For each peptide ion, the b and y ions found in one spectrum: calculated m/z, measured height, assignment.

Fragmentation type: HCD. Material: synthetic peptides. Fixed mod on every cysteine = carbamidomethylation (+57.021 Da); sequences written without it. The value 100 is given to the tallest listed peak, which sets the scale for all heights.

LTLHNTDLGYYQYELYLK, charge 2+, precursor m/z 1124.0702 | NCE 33
147.113, 66 (y1);
215.139, 18 (b2);
260.197, 90 (y2);
423.260, 100 (y3);
465.282, 77 (b4);
536.344, 76 (y4);
564.788, 12 (b10^2);
579.325, 57 (b5);
646.320, 17 (b11^2);
665.387, 36 (y5);
680.373, 24 (b6);
710.349, 28 (b12^2);
791.880, 32 (b13^2);
795.400, 76 (b7);
828.450, 49 (y6);
856.402, 21 (b14^2);
908.484, 51 (b8);
912.944, 7 (b15^2);
956.509, 24 (y7);
960.462, 76 (y15^2);
965.505, 43 (b9);
1017.004, 19 (y16^2);
1067.528, 12 (y17^2);
1119.572, 50 (y8);
1128.568, 85 (b10);
1282.635, 15 (y9);
1291.632, 45 (b11);
1339.657, 54 (y10);
1419.690, 35 (b12);
1452.741, 22 (y11);
1567.768, 17 (y12);
1582.754, 5 (b13);
1668.816, 14 (y13);
1711.796, 6 (b14);
1782.859, 14 (y14)

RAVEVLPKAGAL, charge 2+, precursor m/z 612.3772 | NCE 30
132.102, 3 (y1);
203.139, 3 (y2);
327.214, 2 (b3);
331.198, 3 (y4);
334.708, 2 (b6^2);
383.235, 1 (b7^2);
447.282, 2 (b8^2);
456.257, 6 (b4);
459.293, 2 (y5);
482.801, 27 (b9^2);
511.311, 16 (b10^2);
546.830, 7 (b11^2);
555.325, 17 (b5);
556.345, 32 (y6);
668.409, 100 (b6);
765.462, 2 (b7);
768.498, 1 (y8);
893.557, 11 (b8);
964.594, 2 (b9)

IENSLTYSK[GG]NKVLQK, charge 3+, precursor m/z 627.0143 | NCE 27
147.113, 4 (y1);
243.134, 31 (b2);
275.171, 4 (y2);
357.177, 3 (b3);
388.255, 6 (y3);
444.209, 2 (b4);
487.324, 2 (y4);
529.819, 5 (y8^2);
611.351, 7 (y9^2);
661.875, 32 (y10^2);
718.417, 18 (y11^2);
729.462, 3 (y6);
761.933, 28 (y12^2);
818.954, 100 (y13^2);
883.476, 56 (y14^2);
971.600, 2 (y7);
1058.632, 6 (y8);
1221.695, 5 (y9);
1322.743, 5 (y10)

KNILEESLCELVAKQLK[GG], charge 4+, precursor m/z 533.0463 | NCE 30
261.156, 86 (y1);
299.682, 4 (b5^2);
351.219, 8 (y5^2);
356.229, 38 (b3);
364.203, 4 (b6^2);
374.240, 27 (y2);
400.753, 11 (y6^2);
401.557, 14 (y9^3);
407.719, 7 (b7^2);
439.252, 6 (y10^3);
457.295, 9 (y7^2);
468.262, 4 (y11^3);
469.313, 50 (b4);
502.298, 6 (y3);
521.816, 5 (y8^2);
554.291, 4 (y13^3);
598.356, 59 (b5);
601.832, 68 (y9^2);
630.393, 31 (y4);
658.374, 18 (y10^2);
701.430, 100 (y5);
701.890, 17 (y11^2);
727.398, 45 (b6);
766.411, 8 (y12^2);
800.499, 52 (y6);
814.430, 77 (b7);
913.583, 29 (y7);
927.515, 21 (b8);
1042.625, 10 (y8);
1216.588, 5 (b10)

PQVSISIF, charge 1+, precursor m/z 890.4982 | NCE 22
226.119, 26 (b2);
325.187, 100 (b3);
412.219, 40 (b4);
525.303, 89 (b5);
612.335, 67 (b6);
665.387, 20 (y6);
725.419, 90 (b7)

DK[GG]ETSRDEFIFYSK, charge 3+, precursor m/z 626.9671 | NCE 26
147.113, 6 (y1);
234.145, 11 (y2);
358.172, 10 (b2);
397.208, 6 (y3);
402.718, 1 (y6^2);
416.201, 2 (b6^2);
473.715, 2 (b7^2);
487.215, 6 (b3);
538.236, 7 (b8^2);
544.277, 15 (y4);
602.803, 4 (y9^2);
611.770, 11 (b9^2);
646.320, 13 (y10^2);
657.361, 9 (y5);
668.312, 7 (b10^2);
696.843, 41 (y11^2);
741.847, 5 (b11^2);
761.365, 100 (y12^2);
804.429, 7 (y6);
823.378, 2 (b12^2);
882.434, 4 (y13^2);
933.472, 2 (y7);
1048.499, 1 (y8);
1075.465, 1 (b8);
1222.533, 2 (b9)

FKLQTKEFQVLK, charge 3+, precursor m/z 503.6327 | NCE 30
147.113, 30 (y1);
260.197, 17 (y2);
276.171, 20 (b2);
359.265, 5 (y3);
373.732, 1 (b6^2);
389.255, 6 (b3);
438.253, 4 (b7^2);
446.269, 4 (y7^2);
487.324, 4 (y4);
496.792, 8 (y8^2);
511.787, 3 (b8^2);
517.313, 4 (b4);
560.822, 9 (y9^2);
575.816, 10 (b9^2);
617.364, 100 (y10^2);
618.361, 16 (b5);
625.351, 8 (b10^2);
634.392, 12 (y5);
681.411, 38 (y11^2);
746.456, 3 (b6);
763.435, 16 (y6);
891.530, 5 (y7);
992.578, 12 (y8);
1150.625, 1 (b9)

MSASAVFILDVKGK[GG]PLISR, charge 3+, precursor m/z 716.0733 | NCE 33
175.119, 25 (y1);
219.080, 37 (b2);
262.151, 18 (y2);
290.117, 9 (b3);
448.186, 10 (b5);
506.817, 25 (y8^2);
556.351, 37 (y9^2);
585.372, 61 (y5);
613.864, 14 (y10^2);
660.355, 7 (b13^2);
670.406, 40 (y11^2);
726.948, 46 (y12^2);
781.424, 10 (b14^2);
800.483, 92 (y13^2);
827.510, 17 (y6);
850.017, 53 (y14^2);
884.531, 100 (y7);
885.535, 67 (y15^2);
929.051, 41 (y16^2);
964.570, 54 (y17^2);
1008.086, 40 (y18^2);
1012.626, 41 (y8);
1111.695, 30 (y9);
1226.722, 47 (y10);
1339.806, 40 (y11);
1452.890, 16 (y12);
1599.958, 13 (y13)

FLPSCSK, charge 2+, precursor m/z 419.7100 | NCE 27
261.160, 11 (b2);
289.634, 43 (y5^2);
394.175, 6 (y3);
481.208, 11 (y4);
578.260, 100 (y5);
691.344, 2 (y6)

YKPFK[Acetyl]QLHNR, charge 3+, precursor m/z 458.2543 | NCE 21
289.162, 1 (y2);
292.166, 11 (b2);
419.238, 1 (y6^2);
426.221, 2 (y3);
492.772, 3 (y7^2);
541.299, 100 (y8^2);
605.346, 2 (y9^2);
667.363, 1 (y5);
837.469, 1 (y6)

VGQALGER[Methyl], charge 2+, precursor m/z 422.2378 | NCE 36
157.097, 25 (b2);
189.135, 64 (y1);
244.645, 6 (y4^2);
285.156, 25 (b3);
318.177, 8 (y2);
356.193, 5 (b4);
375.199, 100 (y3);
488.283, 78 (y4);
559.320, 99 (y5);
687.378, 14 (y6);
744.400, 71 (y7)

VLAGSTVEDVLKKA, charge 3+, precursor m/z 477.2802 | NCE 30
213.160, 44 (b2);
218.150, 28 (y2);
284.197, 3 (b3);
346.245, 18 (y3);
401.737, 2 (y7^2);
451.271, 5 (y8^2);
459.329, 9 (y4);
501.795, 14 (y9^2);
545.311, 17 (y10^2);
558.397, 8 (y5);
573.822, 42 (y11^2);
609.340, 100 (y12^2);
665.882, 20 (y13^2);
673.424, 12 (y6);
802.467, 30 (y7);
872.436, 4 (b9);
901.535, 15 (y8);
1002.583, 7 (y9);
1089.615, 3 (y10);
1146.636, 4 (y11)